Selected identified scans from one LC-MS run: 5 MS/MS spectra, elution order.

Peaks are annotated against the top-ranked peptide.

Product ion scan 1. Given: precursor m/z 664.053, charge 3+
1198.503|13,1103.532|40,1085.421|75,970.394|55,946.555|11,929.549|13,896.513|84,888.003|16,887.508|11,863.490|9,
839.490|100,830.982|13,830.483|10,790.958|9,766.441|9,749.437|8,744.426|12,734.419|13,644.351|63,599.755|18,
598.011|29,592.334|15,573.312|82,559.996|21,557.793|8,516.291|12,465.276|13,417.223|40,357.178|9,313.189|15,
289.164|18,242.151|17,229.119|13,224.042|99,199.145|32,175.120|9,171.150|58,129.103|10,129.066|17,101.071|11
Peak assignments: 744.426 is y7+, 929.549 is y9+, 465.276 is y9++, 734.419 is y14++, 790.958 is y15++, 839.490 is y16++, 559.996 is y16+++, 896.513 is y17++, 598.011 is y17+++, 199.145 is b2+, 313.189 is b3+, 129.103 is y1-H2O+, 830.483 is y16-H2O++, 830.982 is y16-NH3++, 887.508 is y17-H2O++, 888.003 is y17-NH3++, 171.150 is a2+
Likeliest peptide: VVNPLGRPLDGKGPIKSDK [0.90]
Source protein: ATP synthase subunit alpha (atpA, A0A1M6HP06); Neutral mass: 1989.137 Da

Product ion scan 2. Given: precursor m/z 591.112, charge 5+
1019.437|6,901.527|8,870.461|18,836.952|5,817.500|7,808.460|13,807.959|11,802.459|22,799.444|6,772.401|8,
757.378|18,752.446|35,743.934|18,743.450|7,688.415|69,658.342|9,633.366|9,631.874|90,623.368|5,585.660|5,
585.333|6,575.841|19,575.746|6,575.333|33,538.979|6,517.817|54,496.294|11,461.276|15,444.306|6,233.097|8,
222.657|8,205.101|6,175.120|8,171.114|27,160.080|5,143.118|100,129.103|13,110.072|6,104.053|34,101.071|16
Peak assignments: 175.120 is y1+, 444.306 is y3+, 222.657 is y3++, 461.276 is y7++, 517.817 is y8++, 575.333 is y9++, 631.874 is y10++, 688.415 is y11++, 752.446 is y12++, 171.114 is b2+, 743.934 is y12-NH3++, 807.959 is y13-NH3++, 143.118 is a2+, 205.101 is MT-CO internal, 233.097 is MT internal, 101.071 is Q immonium, 104.053 is M immonium, 110.072 is H immonium, 808.460 is y13-NH3++ isotope
Likeliest peptide: GLMTTVHSYTNDQQILDLPHKDLRR [0.90]
Neutral mass: 2950.524 Da

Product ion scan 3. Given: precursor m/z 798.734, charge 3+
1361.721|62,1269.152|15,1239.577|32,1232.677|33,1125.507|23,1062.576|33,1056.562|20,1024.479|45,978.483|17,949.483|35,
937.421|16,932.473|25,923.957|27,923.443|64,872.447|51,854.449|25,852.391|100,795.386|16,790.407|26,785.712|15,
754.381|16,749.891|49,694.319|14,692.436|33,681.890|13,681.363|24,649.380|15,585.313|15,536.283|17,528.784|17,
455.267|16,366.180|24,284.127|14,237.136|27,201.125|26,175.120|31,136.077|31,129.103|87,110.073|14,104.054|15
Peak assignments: 175.120 is y1+, 694.319 is y6+, 795.386 is y7+, 852.391 is y8+, 923.443 is y9+, 1024.479 is y10+, 1239.577 is y12+, 932.473 is y18++, 872.447 is b8+, 1056.562 is b10+, 528.784 is b10++, 923.957 is y18-NH3++, 455.267 is PPFI internal, 104.054 is M immonium
Likeliest peptide: SSKPMPPFIAVNTTAGTASEMTR [0.90]
Source protein: Iron-containing alcohol dehydrogenase (GFC01_00315, A0A6N7IMC2); Neutral mass: 2393.180 Da

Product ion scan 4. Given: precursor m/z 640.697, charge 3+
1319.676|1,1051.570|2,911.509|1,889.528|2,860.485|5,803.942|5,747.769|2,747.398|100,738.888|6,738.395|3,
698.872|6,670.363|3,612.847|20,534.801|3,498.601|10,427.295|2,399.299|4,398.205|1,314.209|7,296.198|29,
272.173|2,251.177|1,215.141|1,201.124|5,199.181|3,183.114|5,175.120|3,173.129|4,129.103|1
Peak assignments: 175.120 is y1+, 534.801 is y10++, 612.847 is y12++, 670.363 is y13++, 698.872 is y14++, 747.398 is y15++, 803.942 is y16++, 860.485 is y17++, 201.124 is b2+, 314.209 is b3+, 427.295 is b4+, 1051.570 is y10-NH3+, 738.395 is y15-H2O++, 738.888 is y15-NH3++, 183.114 is b2-H2O+, 296.198 is b3-H2O+, 173.129 is a2+, 399.299 is a4+, 215.141 is TL internal
Likeliest peptide: VTLIPGDGVGPEIAQAARR [0.90]
Source protein: Isocitrate dehydrogenase (NAD+) (SAMN02745219_02406, A0A1M6ISS6); Neutral mass: 1919.069 Da

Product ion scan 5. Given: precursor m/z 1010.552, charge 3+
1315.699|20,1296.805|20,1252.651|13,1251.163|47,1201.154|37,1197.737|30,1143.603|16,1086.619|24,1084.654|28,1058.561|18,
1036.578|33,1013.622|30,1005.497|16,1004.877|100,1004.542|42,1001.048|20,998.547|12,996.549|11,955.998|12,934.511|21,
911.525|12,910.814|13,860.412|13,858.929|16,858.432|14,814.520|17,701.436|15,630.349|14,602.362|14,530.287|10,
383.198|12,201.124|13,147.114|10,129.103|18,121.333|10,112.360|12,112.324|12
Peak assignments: 147.114 is y1+, 602.362 is y5+, 701.436 is y6+, 814.520 is y7+, 1013.622 is y9+, 1084.654 is y10+, 1197.737 is y11+, 1296.805 is y12+, 1001.048 is y20++, 1036.578 is y21++, 1251.163 is y25++, 934.511 is y28+++, 630.349 is b6+, 129.103 is y1-H2O+, 383.198 is b4-H2O+, 201.124 is a2+, 1004.542 is p-H2O+++, 1004.877 is p-NH3+++
Likeliest peptide: EVATKTNDVAGDGTTTATVLAQAIVREGLK [0.90]
Neutral mass: 3028.634 Da

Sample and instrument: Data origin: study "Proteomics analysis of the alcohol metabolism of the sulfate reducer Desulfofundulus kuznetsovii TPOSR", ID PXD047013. The sample derives from Desulfofundulus sp. TPOSR. Conditions of this sample: strain: TPOSR (DSM 110707); genome: GCF_011393055.1; material: cells; treatment: lactate (20 mM) as electron donor; time: mid-exponential phase. Enzyme used for proteolysis: trypsin. Recorded with HCD fragmentation (instrument: Orbitrap Exploris 480).